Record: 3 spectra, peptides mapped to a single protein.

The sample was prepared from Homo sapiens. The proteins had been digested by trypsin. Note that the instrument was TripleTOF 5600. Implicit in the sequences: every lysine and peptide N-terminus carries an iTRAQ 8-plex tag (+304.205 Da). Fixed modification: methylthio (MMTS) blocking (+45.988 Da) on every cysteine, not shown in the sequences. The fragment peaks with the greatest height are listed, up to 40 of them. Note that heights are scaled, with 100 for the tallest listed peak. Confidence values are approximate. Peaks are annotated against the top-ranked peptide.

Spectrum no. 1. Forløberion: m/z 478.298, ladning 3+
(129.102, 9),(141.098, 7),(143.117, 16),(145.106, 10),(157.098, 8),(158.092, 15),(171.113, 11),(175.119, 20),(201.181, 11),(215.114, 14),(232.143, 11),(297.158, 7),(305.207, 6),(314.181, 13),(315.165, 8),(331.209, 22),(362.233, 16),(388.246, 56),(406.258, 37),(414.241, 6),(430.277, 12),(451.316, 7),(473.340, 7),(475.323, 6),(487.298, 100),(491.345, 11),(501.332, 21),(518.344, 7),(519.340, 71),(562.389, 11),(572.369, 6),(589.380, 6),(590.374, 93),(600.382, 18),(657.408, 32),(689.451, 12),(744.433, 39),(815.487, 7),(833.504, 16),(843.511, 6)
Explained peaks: 175.119 y1+, 232.143 y2+, 331.209 y3+, 430.277 y4+, 487.298 y5+, 600.382 y6+, 657.408 y7+, 744.433 y8+, 843.511 y9+, 406.258 b1+, 519.340 b2+, 590.374 b3+, 689.451 b4+, 833.504 b6+, 158.092 y1-NH3+, 215.114 y2-NH3+, 314.181 y3-NH3+, 501.332 b2-H2O+, 572.369 b3-H2O+, 815.487 b6-H2O+, 491.345 a2+, 562.389 a3+, 129.102 int. GV-CO, 143.117 int. AV-CO, 157.098 int. GV, 171.113 int. AV, 315.165 int. AVSG
Match: TLAVSGLGVVGR (99%)

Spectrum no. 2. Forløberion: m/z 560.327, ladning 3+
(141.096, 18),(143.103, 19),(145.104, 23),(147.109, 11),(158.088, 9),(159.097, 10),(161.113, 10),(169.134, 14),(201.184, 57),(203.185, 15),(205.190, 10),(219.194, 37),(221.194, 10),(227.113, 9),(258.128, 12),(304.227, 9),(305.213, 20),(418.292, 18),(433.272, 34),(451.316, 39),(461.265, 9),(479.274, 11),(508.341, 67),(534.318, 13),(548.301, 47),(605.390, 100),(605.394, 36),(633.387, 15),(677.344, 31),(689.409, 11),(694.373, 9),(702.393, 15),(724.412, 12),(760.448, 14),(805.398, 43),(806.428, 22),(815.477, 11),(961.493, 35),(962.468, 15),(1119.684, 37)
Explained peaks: 451.316 y1+, 508.341 y2+, 605.394 y3+, 433.272 b1+, 548.301 b2+, 677.344 b3+, 805.398 b4+, 961.493 b6+, 305.213 cleaved tag
Match: QDEQVGLPGK (99%)

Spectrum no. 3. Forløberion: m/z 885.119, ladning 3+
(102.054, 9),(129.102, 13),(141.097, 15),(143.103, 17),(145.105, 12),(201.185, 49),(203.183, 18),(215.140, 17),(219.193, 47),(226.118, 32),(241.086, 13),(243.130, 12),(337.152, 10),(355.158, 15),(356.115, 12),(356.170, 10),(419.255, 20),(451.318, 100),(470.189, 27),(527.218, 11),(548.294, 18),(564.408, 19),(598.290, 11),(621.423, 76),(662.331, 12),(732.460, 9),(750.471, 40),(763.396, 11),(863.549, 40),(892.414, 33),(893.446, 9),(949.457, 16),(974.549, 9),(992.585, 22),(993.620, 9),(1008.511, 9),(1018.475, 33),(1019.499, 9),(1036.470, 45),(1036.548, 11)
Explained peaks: 451.318 y1+, 564.408 y2+, 621.423 y3+, 750.471 y4+, 863.549 y5+, 992.585 y6+, 419.255 b1+, 548.294 b2+, 662.331 b3+, 763.396 b4+, 892.414 b5+, 949.457 b6+, 1036.470 b7+, 732.460 y4-H2O+, 1018.475 b7-H2O+, 226.118 int. PQ, 337.152 int. PQE-H2O, 355.158 int. PQE, 470.189 int. PQED, 102.054 E immonium
Match: NENTEGSPQEDGVELEGLK (99%)

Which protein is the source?
DNA topoisomerase 2-alpha (TOP2A, P11388).